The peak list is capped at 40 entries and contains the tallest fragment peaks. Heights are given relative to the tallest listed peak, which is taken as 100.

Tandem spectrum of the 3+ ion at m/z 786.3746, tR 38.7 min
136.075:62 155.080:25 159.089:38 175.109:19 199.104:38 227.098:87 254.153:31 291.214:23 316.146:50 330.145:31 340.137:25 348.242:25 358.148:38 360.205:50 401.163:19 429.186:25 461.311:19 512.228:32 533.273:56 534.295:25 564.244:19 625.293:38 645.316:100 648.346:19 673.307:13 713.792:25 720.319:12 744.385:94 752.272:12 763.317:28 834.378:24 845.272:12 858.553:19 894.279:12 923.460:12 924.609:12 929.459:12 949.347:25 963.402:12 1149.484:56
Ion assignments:
m/z 136.075: immonium Y
m/z 316.146: y5-NH3++
m/z 360.205: b2+
m/z 533.273: y4+
m/z 645.316: b5+
m/z 673.307: y11-H2O++
m/z 744.385: b6+
m/z 763.317: y6+
m/z 834.378: y7+
m/z 963.402: y8+
m/z 1149.484: y9+
Candidates:
- (itraq4)-SQPMGVYSTLWEADDWATR, probability 90%
Mods: an iTRAQ 4-plex tag on the N-terminus
Elemental formula: C102[13C]3H153N26[15N]O33S
Monoisotopic mass: 2356.0916 Da
Mass error: +4.4 ppm
Matched intensity: 43%
Measured neutral mass: 2356.102 Da
Stretches of unproven order: S1-Q2, P3-G5, Y7-L10, W16-R19

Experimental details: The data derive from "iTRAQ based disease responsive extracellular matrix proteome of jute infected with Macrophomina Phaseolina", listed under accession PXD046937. The specimen is from Corchorus olitorius. Sample details: run type: fraction series; material: seedling extracellular matrix; extract: CaCl2-extracted cell wall proteins; itraq mix: uninfected control (114), Macrophomina phaseolina infected 24 h (115), 48 h (116), 96 h (117); fraction: SCX fraction 5. Protein digestion was performed with trypsin. The data come from TripleTOF 6600.